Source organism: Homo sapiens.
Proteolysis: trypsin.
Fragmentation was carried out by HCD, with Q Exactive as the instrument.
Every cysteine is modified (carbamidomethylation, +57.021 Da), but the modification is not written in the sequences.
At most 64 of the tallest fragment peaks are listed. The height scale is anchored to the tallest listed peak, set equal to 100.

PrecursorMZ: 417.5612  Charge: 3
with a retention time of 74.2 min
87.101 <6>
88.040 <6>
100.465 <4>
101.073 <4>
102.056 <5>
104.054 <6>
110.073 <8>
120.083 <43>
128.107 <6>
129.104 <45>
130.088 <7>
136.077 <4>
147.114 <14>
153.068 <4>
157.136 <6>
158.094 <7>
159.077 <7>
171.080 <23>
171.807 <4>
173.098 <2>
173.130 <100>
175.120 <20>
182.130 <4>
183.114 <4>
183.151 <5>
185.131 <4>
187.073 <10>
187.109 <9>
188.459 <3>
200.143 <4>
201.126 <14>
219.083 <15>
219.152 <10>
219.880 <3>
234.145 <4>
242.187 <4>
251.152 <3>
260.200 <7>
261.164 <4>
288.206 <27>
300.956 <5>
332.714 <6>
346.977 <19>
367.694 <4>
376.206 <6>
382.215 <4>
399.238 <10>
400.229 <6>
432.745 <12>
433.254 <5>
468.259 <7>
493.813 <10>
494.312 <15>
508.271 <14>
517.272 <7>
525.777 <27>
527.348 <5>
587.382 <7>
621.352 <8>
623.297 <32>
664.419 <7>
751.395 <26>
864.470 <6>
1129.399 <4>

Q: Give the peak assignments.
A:
- immonium D, 88.040
- immonium F, 120.083
- internal AL-CO, 157.136
- y1-NH3, 158.094
- internal DA-CO, 159.077
- a2, 173.130
- y1, 175.120
- b2-H2O, 183.114
- internal AL, 185.131
- internal DA, 187.073
- b2, 201.126
- internal LK, 242.187
- y5-NH3 2+, 367.694
- y5 2+, 376.206
- y6 2+, 432.745
- y7 2+, 468.259
- y3, 508.271
- y8-NH3 2+, 517.272
- y8 2+, 525.777
- y4, 623.297
- y5, 751.395
- y6, 864.470

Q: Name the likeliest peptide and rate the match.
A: SIDALKDWFR
Confidence: 0.99

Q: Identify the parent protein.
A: Eukaryotic translation initiation factor 5B (EIF5B, O60841), residues 1190 to 1199.

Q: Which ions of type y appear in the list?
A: y1, y3, y4, y5, y6, y7 and y8.

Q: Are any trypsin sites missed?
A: Cleavage was missed after K6, for a total of 1.

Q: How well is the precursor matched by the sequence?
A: Calculated m/z 417.5558 implies an error of +13.0 ppm.